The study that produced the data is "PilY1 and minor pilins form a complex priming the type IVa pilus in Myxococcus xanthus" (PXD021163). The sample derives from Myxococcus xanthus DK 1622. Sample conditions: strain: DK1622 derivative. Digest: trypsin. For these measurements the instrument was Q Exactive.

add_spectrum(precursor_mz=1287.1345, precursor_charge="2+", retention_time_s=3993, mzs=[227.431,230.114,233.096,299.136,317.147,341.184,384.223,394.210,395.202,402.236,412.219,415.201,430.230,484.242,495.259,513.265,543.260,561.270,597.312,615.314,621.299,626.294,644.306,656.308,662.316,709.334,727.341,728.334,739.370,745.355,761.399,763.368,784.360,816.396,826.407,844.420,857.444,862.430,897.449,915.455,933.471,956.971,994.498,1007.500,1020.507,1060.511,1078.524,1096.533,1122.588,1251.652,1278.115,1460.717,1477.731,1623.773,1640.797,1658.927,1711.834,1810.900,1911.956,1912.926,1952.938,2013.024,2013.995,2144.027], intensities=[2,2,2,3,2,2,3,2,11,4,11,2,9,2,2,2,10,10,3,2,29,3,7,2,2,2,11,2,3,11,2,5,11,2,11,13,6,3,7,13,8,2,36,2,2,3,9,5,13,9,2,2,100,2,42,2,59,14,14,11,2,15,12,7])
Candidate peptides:
- TGASLMTTVAYPEEKPIYPEGYR - near certain, 99%
Calculated monoisotopic mass: 2572.2519 Da; Precursor mass error: +1.0 ppm; Intensity explained: 85%; Bond coverage: 16 of 22; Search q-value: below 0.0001; Source protein: NADH-quinone oxidoreductase subunit I (nuoI, Q1D8T0)
Matched peaks: 395.202 -> y3+ +GYR, 621.299 -> y5+ +PE, 784.360 -> y6+ +Y, 897.449 -> y7+ +I, 994.498 -> y8+ +P, 1122.588 -> y9+ +K, 1251.652 -> y10+ +E, 1477.731 -> y12+ +PE, 739.370 -> y12++, 1640.797 -> y13+ +Y, 1711.834 -> y14+ +A, 1810.900 -> y15+ +V, 1911.956 -> y16+ +T, 2013.024 -> y17+ +T, 2144.027 -> y18+ +M, 230.114 -> b3+ +TGA, 317.147 -> b4+ +S, 430.230 -> b5+ +L, 561.270 -> b6+ +M, 662.316 -> b7+ +T, 763.368 -> b8+ +T, 862.430 -> b9+ +V, 933.471 -> b10+ +A, 1096.533 -> b11+ +Y, 1952.938 -> b18+, 1460.717 -> y12-NH3+, 1623.773 -> y13-NH3+, 299.136 -> b4-H2O+, 412.219 -> b5-H2O+, 543.260 -> b6-H2O+, 644.306 -> b7-H2O+, 745.355 -> b8-H2O+, 844.420 -> b9-H2O+, 915.455 -> b10-H2O+, 1078.524 -> b11-H2O+, 402.236 -> a5+, 1278.115 -> p-H2O++, 233.096 -> MT internal, 484.242 -> PEEK internal